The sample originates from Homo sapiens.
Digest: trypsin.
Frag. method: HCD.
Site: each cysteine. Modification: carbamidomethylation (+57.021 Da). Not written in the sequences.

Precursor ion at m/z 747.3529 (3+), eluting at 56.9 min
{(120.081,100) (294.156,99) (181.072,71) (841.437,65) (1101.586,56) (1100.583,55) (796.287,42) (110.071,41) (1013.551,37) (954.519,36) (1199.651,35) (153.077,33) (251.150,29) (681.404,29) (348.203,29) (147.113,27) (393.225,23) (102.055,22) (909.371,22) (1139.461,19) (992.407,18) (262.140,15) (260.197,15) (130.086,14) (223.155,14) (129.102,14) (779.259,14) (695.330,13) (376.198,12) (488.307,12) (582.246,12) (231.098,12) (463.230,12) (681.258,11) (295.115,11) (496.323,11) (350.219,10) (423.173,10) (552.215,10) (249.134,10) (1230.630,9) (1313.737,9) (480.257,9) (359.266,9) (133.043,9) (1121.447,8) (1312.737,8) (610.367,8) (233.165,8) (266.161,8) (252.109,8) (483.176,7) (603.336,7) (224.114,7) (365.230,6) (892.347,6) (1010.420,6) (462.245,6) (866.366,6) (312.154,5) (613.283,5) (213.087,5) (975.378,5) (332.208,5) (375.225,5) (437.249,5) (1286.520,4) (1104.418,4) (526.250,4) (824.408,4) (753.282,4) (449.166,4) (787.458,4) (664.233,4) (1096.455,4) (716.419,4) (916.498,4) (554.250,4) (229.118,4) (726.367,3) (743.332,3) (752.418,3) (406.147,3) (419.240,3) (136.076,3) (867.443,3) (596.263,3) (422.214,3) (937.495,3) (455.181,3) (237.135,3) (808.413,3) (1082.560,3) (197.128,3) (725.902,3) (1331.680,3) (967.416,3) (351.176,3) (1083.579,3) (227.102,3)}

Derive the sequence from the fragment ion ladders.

At charge 3+, a precursor m/z of 747.3529 gives a neutral mass of 2239.037 Da.

We read the y series from the C-terminus, starting from water plus a proton (19.018):
y1 147.113: +128.095 = K
y2 260.197: +113.084 = L/I
y3 359.266: +99.069 = V
y4 496.323: +137.057 = H
y5 610.367: +114.044 = N
y6 681.404: +71.037 = A
y7 841.437: +160.033 = C(+57.02)
y8 954.519: +113.082 = L/I
y9 1101.586: +147.067 = F
y10 1230.630: +129.044 = E
y11 1331.680: +101.050 = T
From the last y ion to the intact peptide (MH+): 908.36 = a gap, left open

b ions: N-terminus first, starting mass one proton (1.007):
b2 295.115: +294.108 = tentatively F + M(+15.99), or M + Y, order unknown
b3 423.173: +128.058 = Q
b4 552.215: +129.042 = E
b5 681.258: +129.043 = E
b6 796.287: +115.029 = D
b7 909.371: +113.084 = L/I
b8 1010.420: +101.049 = T
b9 1139.461: +129.041 = E
b10 1286.520: +147.059 = F

So far the sequence reads {294.108}QEEDLTEFLCANHVLK, with masses in place of the unread parts. Any L could be I.

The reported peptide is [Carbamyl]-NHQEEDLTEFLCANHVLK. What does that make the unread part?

294.108: [Carbamyl]-NH, 294.108 by calculation
Calculated mass 2239.033 Da; observed 2239.037 Da.

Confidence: 0.99
Peak labels:
Imm-E	102.055
Imm-H	110.071
Imm-F	120.081
y1-H2O	129.102
y1-NH3	130.086
Imm-C(cam)	133.043
y1	147.113
int(TE-H2O)	213.087
int(NH-CO)	224.114
int(DL)	229.118
int(TE)	231.098
int(HV)	237.135
int(NH)	252.109
y2	260.197
b2	295.115
int(HVL)	350.219
int(NHV)	351.176
y3	359.266
b3-NH3	406.147
int(ANHV)	422.214
b3	423.173
int(CANH)	483.176
y4	496.323
b4	552.215
y5	610.367
b5-NH3	664.233
b5	681.258
y6	681.404
b6-NH3	779.259
b6	796.287
y7-NH3	824.408
y7	841.437
b7-NH3	892.347
b7	909.371
y8-NH3	937.495
y8	954.519
b8-H2O	992.407
b8	1010.420
y9	1101.586
b9-H2O	1121.447
b9	1139.461
y10	1230.630
b10	1286.520
y11	1331.680